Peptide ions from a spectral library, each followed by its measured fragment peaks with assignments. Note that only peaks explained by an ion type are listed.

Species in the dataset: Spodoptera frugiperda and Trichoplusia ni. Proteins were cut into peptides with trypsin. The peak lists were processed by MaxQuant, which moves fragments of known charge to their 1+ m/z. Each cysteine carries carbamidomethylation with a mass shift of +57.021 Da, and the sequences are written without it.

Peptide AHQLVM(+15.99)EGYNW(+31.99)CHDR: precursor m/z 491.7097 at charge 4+
[
110.072 [389] immonium H
136.076 [999] immonium Y
175.119 [463] y1
181.109 [53] a2
209.103 [366] b2
277.086 [65] internal M(+15.99)E
290.145 [185] y2
337.161 [534] b3
379.210 [54] internal HQL
422.250 [54] a4
427.205 [199] y3
450.245 [391] b4
521.319 [148] a5
549.315 [168] b5
587.234 [136] y4
788.278 [174] y5-NH3
805.302 [129] y5
902.321 [81] y6-NH3
919.345 [277] y6
1082.406 [98] y7
1139.428 [204] y8
1250.462 [133] y9-H2O
]
Assignment confidence: 90%

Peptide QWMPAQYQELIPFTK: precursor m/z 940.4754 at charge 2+
[
120.081 [103] immonium F
129.102 [113] y1-H2O
130.086 [68] y1-NH3
136.076 [126] immonium Y
141.102 [58] internal PA-CO
147.113 [133] y1
159.092 [50] immonium W
169.097 [94] internal PA
217.134 [112] internal PF-CO
230.150 [72] y2-H2O
245.128 [117] internal PF
248.161 [269] y2
287.150 [472] a2
292.129 [60] internal QY
297.133 [161] b2-H2O
297.157 [259] internal PAQ
298.116 [163] b2-NH3
315.145 [403] b2
346.176 [124] internal PFT
356.220 [39] internal ELI
371.192 [65] internal QEL
395.229 [91] y3
421.172 [52] internal YQE
428.173 [99] b3-H2O
429.164 [38] b3-NH3
446.185 [235] b3
460.218 [90] internal PAQY
474.272 [87] y4-H2O
492.282 [999] y4
534.260 [81] internal YQEL
588.279 [112] internal PAQYQ
605.368 [80] y5
717.319 [209] internal PAQYQE
847.495 [42] y7
1138.609 [67] y9
1257.569 [88] b10-H2O
1370.654 [46] b11-H2O
1434.760 [114] y12
]
Assignment confidence: 99%

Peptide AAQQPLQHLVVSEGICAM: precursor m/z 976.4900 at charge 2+
[
110.072 [258] immonium H
115.087 [170] a2
133.043 [755] immonium C(cam)
143.081 [216] b2
150.058 [180] y1
221.095 [125] y2
271.140 [284] b3
331.144 [182] internal GIC
339.202 [204] internal QPL
363.115 [182] y3-H2O
381.127 [563] y3
399.197 [240] b4
589.347 [264] internal PLQHL
688.413 [346] internal PLQHLV
874.454 [362] b8
987.541 [617] b9
1086.607 [999] b10
1185.676 [612] b11
1458.781 [229] b14
]
Assignment confidence: 99%